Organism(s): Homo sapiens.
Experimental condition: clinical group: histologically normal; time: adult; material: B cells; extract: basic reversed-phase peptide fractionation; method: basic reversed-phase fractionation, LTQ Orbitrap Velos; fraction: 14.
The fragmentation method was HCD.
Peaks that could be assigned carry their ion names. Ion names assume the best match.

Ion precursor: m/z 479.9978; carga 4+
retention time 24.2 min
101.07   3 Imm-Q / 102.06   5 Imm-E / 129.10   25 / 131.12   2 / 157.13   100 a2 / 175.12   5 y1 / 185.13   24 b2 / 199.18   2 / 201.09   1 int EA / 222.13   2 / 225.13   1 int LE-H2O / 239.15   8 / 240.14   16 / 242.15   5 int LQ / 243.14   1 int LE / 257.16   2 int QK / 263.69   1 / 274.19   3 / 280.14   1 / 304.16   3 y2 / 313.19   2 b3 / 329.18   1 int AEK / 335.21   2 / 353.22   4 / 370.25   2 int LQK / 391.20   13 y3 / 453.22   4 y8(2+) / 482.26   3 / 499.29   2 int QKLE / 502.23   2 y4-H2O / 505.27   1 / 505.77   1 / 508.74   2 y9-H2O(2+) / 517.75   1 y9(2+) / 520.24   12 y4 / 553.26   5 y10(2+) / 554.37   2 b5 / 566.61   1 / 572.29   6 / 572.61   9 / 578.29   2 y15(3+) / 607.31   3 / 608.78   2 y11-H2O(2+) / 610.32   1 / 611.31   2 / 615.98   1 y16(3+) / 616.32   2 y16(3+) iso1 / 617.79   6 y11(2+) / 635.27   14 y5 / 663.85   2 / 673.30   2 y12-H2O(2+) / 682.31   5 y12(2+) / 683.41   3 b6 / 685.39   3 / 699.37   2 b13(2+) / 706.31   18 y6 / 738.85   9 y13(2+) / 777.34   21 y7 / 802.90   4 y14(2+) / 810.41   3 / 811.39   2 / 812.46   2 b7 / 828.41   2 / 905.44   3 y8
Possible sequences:
1. ALQKLEEAEKAADESER (high)
Chemical formula: C79H133N23O32
Mass error: +7.0 ppm
Matched intensity: 74%
Cleavages seen: 16 of 16
Measured neutral mass: 1915.962 Da
Residues whose order the peaks leave open: none